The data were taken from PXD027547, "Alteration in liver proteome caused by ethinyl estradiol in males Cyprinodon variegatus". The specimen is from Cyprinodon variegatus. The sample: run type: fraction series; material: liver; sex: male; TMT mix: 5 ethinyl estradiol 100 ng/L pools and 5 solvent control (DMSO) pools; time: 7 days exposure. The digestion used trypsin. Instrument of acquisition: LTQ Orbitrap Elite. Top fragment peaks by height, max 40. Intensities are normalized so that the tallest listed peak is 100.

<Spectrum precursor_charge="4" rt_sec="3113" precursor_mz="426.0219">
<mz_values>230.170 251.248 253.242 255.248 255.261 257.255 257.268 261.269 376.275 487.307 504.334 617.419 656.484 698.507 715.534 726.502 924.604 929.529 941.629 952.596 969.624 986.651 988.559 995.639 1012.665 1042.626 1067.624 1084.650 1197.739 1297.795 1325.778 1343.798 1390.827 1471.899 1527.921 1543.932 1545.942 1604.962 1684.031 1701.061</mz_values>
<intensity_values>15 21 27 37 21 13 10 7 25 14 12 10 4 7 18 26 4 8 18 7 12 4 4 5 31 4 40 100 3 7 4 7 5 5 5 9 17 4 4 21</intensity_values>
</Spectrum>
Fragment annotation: 376.275 = y1; 504.334 = y2; 617.419 = y3; 969.624 = b4; 1084.650 = b5; 1197.739 = b6; 487.307 = y2-NH3; 1297.795 = y7-H2O; 726.502 = b2-NH3; 952.596 = b4-NH3; 1067.624 = b5-NH3; 715.534 = a2; 941.629 = a4; 1701.061 = precursor; 230.170 = whole tag
Leading candidate: [TMT6plex]-RK[TMT6plex]PEDLQK[TMT6plex]
Estimated probability: 0.98
Chemical formula: C67[13C]12H136N17[15N]3O20 | Calculated monoisotopic mass: 1700.0553 Da | Mass error: +1.9 ppm | Intensity explained: 55% | Precursor neutral mass: 1700.058 Da | Residues whose order the peaks leave open: R1-E4